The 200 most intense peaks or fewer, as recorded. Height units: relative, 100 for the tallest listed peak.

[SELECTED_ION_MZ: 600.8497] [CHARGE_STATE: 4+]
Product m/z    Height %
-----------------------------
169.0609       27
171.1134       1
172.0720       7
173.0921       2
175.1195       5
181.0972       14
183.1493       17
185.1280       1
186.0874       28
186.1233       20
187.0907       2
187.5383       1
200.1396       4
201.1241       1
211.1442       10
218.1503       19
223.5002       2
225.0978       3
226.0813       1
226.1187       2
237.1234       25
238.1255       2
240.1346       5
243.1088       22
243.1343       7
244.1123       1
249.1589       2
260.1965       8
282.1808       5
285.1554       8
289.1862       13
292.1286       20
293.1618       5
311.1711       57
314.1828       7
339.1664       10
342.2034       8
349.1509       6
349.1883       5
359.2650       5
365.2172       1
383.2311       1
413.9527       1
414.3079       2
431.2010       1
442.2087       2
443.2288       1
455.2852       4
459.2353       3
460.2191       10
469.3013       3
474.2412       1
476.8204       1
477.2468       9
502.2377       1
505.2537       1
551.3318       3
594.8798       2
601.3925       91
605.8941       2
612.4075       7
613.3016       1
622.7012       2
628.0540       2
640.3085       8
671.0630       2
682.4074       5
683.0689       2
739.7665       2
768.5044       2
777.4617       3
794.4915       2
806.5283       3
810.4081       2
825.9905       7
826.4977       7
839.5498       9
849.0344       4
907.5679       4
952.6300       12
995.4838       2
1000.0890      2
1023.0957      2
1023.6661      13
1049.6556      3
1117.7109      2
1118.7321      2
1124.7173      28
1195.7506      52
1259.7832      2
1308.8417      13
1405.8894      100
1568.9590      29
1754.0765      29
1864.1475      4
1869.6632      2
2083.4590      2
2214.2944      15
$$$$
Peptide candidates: {"ANGLYQGKYPLATALARPLIAAK": "secure, 99%"}
Chemical formula: C111H182N30O29
Calculated monoisotopic mass: 2399.3689 Da
Precursor error: +0.3 ppm
Explained intensity: 62%
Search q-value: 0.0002
From protein: Argininosuccinate synthase (argG, A0A060HL48)
Residues: 86-108
Precursor neutral mass: 2399.370 Da
Identified fragments: y2 +AK = 218.1503, y3 +A = 289.1862, y6 +PLI = 612.4075, y7 +R = 768.5044, y8 +A = 839.5498, y9 +L = 952.6300, y9 2+ = 476.8204, y10 +A = 1023.6661, y11 +T = 1124.7173, y12 +A = 1195.7506, y13 +L = 1308.8417, y14 +P = 1405.8894, y14 3+ = 469.3013, y15 +Y = 1568.9590, y16 2+ +K = 849.0344, y17 +G = 1754.0765, y18 3+ +Q = 628.0540, y19 2+ +Y = 1023.0957, y19 3+ = 682.4074, b2 +AN = 186.0874, b3 +G = 243.1088, b9 = 995.4838, y2-H2O = 200.1396, y2-NH3 = 201.1241, y18-H2O = 1864.1475, b2-NH3 = 169.0609, b3-H2O = 225.0978, b3-NH3 = 226.0813, b4-NH3 = 339.1664, b5-NH3 = 502.2377, GL internal = 171.1134, NG internal = 172.0720, AT internal = 173.0921, PL-CO internal = 183.1493, LA internal = 185.1280, GK internal = 186.1233, PL internal = 211.1442, PLA internal = 282.1808, NGL internal = 285.1554, YQ internal = 292.1286, QGK internal = 314.1828, YQG internal = 349.1509, GKY internal = 349.1883, PLAT internal = 383.2311, YQGK internal = 477.2468, b2 13C = 187.0907, b3 13C = 244.1123

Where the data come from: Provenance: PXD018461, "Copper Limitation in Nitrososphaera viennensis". The sample is from Nitrososphaera viennensis EN76. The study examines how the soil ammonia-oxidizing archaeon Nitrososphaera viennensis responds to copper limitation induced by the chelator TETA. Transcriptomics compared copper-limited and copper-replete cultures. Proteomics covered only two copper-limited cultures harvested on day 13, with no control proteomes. Conditions of this sample: strain: EN76; material: cells; treatment: copper limitation (TETA chelator); time: 13 days; extract: TRIzol protein extract. The proteins were cleaved with trypsin. Instrument: Q Exactive Plus. These are deconvoluted peaks, so an ion of higher charge, the precursor included, can appear at its 1+ m/z.